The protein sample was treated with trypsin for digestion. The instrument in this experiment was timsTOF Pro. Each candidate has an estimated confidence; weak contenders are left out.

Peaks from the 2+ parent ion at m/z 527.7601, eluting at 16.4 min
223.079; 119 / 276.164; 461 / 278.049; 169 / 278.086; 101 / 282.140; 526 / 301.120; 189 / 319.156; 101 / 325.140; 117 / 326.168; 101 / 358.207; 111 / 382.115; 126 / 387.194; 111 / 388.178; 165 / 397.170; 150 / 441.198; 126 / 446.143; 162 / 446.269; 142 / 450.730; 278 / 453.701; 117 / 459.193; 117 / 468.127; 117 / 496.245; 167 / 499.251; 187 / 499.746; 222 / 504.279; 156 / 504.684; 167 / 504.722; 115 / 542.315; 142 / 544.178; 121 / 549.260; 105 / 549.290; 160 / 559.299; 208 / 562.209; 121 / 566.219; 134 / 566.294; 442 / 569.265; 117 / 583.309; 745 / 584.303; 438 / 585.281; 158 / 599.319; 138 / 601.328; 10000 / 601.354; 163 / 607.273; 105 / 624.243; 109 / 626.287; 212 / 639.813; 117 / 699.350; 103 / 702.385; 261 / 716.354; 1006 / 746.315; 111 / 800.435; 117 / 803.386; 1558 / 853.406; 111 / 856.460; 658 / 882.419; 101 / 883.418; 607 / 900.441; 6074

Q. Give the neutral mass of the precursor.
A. With 1.00728 as the proton mass, (m/z − 1.00728) × 2 = 1053.506 Da.

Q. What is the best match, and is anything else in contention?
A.
* GPPSDPVETR | 0.99

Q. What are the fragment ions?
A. 601.328 y5 | 900.441 y8 | 803.386 y7 | 716.354 y6 | 583.309 y5-H2O | 883.418 y8-NH3 | 276.164 y2 | 584.303 y5-NH3 | 450.730 y8++ | 499.251 y9++ | 388.178 y3-NH3 | 504.279 y4 | 397.170 int(PPSD) | 441.198 int(DPVE) | 387.194 y3-H2O | 326.168 int(PVE) | 882.419 y8-H2O

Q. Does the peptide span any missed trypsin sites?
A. None present.

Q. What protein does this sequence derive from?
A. Receptor-type tyrosine-protein phosphatase F (LOC113114728, A0A6P6QYG7, Carassius auratus), residues 439 to 448; it is shared, with other genes numbering 43.